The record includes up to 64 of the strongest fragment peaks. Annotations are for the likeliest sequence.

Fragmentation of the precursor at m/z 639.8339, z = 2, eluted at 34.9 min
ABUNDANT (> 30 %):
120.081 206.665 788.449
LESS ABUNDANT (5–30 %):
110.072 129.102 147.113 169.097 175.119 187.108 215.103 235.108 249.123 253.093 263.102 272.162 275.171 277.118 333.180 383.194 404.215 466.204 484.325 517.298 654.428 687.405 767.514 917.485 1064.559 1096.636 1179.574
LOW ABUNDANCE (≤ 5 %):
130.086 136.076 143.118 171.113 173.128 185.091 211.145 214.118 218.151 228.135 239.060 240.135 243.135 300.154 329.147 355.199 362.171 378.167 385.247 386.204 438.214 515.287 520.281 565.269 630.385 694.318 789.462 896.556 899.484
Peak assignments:
ion	m/z
Imm-F	120.08
y8	788.45
b2	215.10
y1-H2O	129.10
y3	275.17
y4	404.22
a2	187.11
int. FE-CO	249.12
y5	517.30
y7	687.41
int. FE	277.12
int. DF-CO	235.11
y9	917.49
y1	147.11
int. DF	263.10
y11	1179.57
int. TGI	272.16
y10	1064.56
y9-H2O	899.48
int. GI-CO	143.12
y1-NH3	130.09
y4-H2O	386.20
b3	362.17
y2	218.15
int. GI	171.11
y6	630.39
int. IEG	300.15
int. FET	378.17
int. TGII	385.25
int. IE	243.14
Candidates, best first:
1. VDFETGIIEGAK - 0.99
Chemical formula: C57H91N13O20
Bonds covered: 11 of 11
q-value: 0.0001
From protein: Glucose-6-phosphate isomerase (pgiA, P83194)
Residues: 10-21
Protein's organism: Pyrococcus furiosus
Neutral mass: 1277.653 Da

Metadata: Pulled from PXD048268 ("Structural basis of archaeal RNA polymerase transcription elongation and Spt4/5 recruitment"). Origin (species): Pyrococcus furiosus. Sample conditions: material: His-tag affinity eluate from cell lysate; genotype: His-tagged rpoD (RNA polymerase subunit D); treatment: pulldown bait: His-tagged RNA polymerase; time: 12 hours growth; medium: half-strength SME with yeast extract, peptone, pyruvate; setting: 95 °C, anaerobic. The peptides come from proteins digested with trypsin. Mass spectrometer used: Q Exactive HF.